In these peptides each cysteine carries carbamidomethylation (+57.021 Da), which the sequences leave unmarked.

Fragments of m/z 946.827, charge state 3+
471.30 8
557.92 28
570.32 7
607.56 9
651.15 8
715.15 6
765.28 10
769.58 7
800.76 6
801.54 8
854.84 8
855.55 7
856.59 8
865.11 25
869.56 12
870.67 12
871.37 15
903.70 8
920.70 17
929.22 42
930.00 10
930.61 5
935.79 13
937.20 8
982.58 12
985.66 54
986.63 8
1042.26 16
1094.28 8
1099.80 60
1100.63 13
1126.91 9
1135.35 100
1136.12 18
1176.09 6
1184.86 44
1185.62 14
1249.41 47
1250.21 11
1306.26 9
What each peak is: {"557.92": "y9++", "607.56": "y10++ +V", "651.15": "y11++ +S", "715.15": "y12++ +Q", "765.28": "y13++ +T", "800.76": "y14++ +A", "865.11": "y15++ +Q", "929.22": "y16++ +Q", "985.66": "y17++ +L", "1042.26": "y18++ +I", "1099.80": "y19++ +D", "1135.35": "y20++ +A", "1184.86": "y21++ +V", "1249.41": "y22++ +E", "471.30": "b4", "570.32": "b5 +V", "869.56": "b8 +ADI", "982.58": "b9 +L"}
Possible sequences:
- DLLEVADILQQATQSVPEKELQENK: high
Monoisotopic mass: 2837.4658 Da | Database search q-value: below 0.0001 | Residues the ladder does not order: D1-L3, P17-K25

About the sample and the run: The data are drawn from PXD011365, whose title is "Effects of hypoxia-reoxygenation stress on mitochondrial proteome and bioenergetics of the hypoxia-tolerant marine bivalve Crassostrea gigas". Taxon: Magallana gigas. Sample conditions: material: gill mitochondria; extract: phosphoprotein-enriched mitochondrial proteins. Protein digestion was performed with trypsin. MS2 resolution: low (0.5 m/z tolerance).